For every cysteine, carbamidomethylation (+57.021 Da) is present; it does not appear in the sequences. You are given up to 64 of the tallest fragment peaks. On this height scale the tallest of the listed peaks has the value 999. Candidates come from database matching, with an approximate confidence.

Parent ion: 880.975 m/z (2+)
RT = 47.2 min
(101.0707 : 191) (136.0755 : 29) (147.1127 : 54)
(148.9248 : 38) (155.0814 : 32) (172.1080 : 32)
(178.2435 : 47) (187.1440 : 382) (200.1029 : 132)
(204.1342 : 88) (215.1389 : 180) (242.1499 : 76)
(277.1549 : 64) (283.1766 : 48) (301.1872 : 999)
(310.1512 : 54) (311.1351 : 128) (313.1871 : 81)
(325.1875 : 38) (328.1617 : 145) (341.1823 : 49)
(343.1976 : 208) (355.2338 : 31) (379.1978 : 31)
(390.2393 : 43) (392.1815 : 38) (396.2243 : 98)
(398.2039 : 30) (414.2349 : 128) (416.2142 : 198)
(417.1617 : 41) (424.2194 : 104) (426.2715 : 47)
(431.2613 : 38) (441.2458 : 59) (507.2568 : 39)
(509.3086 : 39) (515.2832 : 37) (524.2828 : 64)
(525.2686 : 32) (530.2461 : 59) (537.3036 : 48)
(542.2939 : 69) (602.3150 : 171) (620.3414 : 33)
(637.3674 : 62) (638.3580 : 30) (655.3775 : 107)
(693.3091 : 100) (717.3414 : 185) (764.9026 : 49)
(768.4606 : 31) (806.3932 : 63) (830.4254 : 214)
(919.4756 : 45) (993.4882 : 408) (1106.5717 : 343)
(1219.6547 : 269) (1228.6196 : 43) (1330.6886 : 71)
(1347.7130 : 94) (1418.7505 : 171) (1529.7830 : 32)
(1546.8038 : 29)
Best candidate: TLQAQLLYLDSVDPGK, firm
Modified residues: none | Molecular formula: C79H129N19O26 | Calculated mass: 1759.9356 Da | Intensity explained: 86% | Protein match: ATP-dependent Clp protease proteolytic subunit (clpP, A0A2M8M9X5) | Position in protein: 70-85 | Measured neutral mass: 1759.935 Da | Specificity: one end was not made by the enzyme
Interpreted peaks:
y1	147.11
y2	204.13
y3	301.19
y4	416.21
y5	515.28
y6	602.32
y7	717.34
y8	830.43
y9	993.49
y10	1106.57
y11	1219.65
y12	1347.71
y13	1418.75
y14	1546.80
b2	215.14
b3	343.20
b4	414.23
b5	542.29
b6	655.38
b7	768.46
y3-H2O	283.18
y4-H2O	398.20
y12-NH3	1330.69
y14-NH3	1529.78
y14-H2O^2	764.90
b3-H2O	325.19
b4-H2O	396.22
b5-H2O	524.28
b5-NH3	525.27
b6-H2O	637.37
a2	187.14
int PG	155.08
int QA-CO	172.11
int QA	200.10
int LQ	242.15
int LY	277.15
int LQA	313.19
int QAQ	328.16
int QLL	355.23
int LLY	390.24
int YLD	392.18
int DSVD	417.16
int AQLL	426.27
int LQAQ	441.25
imm Q	101.07
imm Y	136.08

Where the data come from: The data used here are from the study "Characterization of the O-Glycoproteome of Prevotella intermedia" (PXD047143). The analysed material came from Prevotella intermedia ATCC 25611 = DSM 20706. Recorded for this sample: strain: ATCC 25611. Enzyme: trypsin. For these measurements the instrument was Orbitrap Fusion Lumos and fragmentation was done by HCD.